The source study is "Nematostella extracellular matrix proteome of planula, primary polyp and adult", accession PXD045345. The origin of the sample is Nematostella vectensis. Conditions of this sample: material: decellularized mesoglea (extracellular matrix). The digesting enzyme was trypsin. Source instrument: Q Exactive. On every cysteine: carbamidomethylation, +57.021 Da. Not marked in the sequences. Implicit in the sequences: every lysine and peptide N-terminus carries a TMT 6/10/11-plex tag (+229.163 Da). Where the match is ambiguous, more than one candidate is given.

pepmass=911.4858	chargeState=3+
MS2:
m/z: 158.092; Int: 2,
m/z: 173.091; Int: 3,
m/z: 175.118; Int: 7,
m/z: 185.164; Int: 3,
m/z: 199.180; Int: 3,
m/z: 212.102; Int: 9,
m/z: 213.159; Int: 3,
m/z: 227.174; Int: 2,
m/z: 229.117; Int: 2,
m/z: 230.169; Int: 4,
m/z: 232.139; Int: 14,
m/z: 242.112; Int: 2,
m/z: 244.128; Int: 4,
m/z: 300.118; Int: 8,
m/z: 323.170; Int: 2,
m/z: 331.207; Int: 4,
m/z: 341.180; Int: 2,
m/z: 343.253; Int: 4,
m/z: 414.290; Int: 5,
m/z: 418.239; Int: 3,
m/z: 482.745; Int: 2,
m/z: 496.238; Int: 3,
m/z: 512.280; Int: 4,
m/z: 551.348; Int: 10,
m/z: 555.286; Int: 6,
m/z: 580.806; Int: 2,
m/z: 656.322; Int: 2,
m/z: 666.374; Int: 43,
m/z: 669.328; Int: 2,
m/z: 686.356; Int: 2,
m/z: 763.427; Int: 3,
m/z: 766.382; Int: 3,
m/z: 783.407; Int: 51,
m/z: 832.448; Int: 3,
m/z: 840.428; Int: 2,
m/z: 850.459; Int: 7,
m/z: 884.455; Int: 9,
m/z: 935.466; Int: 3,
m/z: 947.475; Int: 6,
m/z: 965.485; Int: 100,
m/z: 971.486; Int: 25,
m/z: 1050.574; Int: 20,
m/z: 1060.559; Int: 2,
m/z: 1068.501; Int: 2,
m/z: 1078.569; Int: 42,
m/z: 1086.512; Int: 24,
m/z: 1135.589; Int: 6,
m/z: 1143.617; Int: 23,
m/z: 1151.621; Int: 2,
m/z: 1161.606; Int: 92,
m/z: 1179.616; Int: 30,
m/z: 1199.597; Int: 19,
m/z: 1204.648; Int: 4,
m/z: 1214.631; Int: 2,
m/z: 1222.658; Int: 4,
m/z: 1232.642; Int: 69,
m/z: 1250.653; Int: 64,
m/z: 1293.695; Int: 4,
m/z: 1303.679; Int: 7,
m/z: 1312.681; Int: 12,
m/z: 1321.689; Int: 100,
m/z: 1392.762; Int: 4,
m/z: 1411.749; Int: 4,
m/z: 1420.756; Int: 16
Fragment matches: b11 (1321.689), b7 (965.485), b9-H2O (1161.606), b10-H2O (1232.642), b10 (1250.653), y8 (783.407), b4 (666.374), b8 (1078.569), b9 (1179.616), y10 (971.486), y11 (1086.512), a8 (1050.574), y12 (1199.597), b12 (1420.756), y2 (232.139), y13 (1312.681), b3 (551.348), y9 (884.455), int. PN (212.102), int. DPS (300.118), y1 (175.118), b6 (850.459), b11-H2O (1303.679), y6-NH3 (555.286), b7-H2O (947.475), b2 (414.290), y3 (331.207), a10 (1222.658), y14 (1411.749), a11 (1293.695), b1 (343.253), int. TAA (244.128), a12 (1392.762), tag ion (230.169), int. TA (173.091), int. VI-CO (185.164), int. IL-CO (199.180), int. VI (213.159), b6-H2O (832.448), y8-NH3 (766.382), y4 (418.239), b5 (763.427), int. IL (227.174), y7 (686.356), a9 (1151.621), int. PGSV (341.180), y11-H2O (1068.501), int. PGS (242.112), b8-H2O (1060.559), y1-NH3 (158.092), int. DI (229.117), y7-NH3 (669.328)
Top candidate: IAHDPSDITAAVILDSTPNPGSVGR [high]
PTMs: only the fixed ones | Formula: C115[13C]4H195N32[15N]O40 | Share of listed intensity explained: 94% | Bond coverage: 22 of 24 | Residues the ladder does not order: N19-G21